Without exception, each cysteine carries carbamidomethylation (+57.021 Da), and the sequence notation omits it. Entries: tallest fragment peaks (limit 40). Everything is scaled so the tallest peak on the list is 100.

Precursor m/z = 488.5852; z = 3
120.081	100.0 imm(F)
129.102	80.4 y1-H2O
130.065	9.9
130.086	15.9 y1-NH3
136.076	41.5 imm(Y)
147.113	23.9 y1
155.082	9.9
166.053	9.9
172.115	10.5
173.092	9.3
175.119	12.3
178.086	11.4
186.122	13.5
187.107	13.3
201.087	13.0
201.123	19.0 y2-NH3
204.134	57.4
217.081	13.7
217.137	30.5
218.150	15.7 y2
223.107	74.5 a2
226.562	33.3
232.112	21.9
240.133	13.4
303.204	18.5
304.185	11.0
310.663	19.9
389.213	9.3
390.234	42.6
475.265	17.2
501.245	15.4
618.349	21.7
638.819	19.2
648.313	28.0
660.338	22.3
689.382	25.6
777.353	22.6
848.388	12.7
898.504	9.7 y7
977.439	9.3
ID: SYTDVEKFYIAK - likely, 75%

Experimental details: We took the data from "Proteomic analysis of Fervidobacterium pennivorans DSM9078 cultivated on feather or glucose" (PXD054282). The biological material was derived from Fervidobacterium pennivorans DSM 9078. Conditions of this sample: strain: DSM 9078; genome: CP003260. The peptides result from digestion with trypsin. Mass spectrometer used: Orbitrap Exploris 480.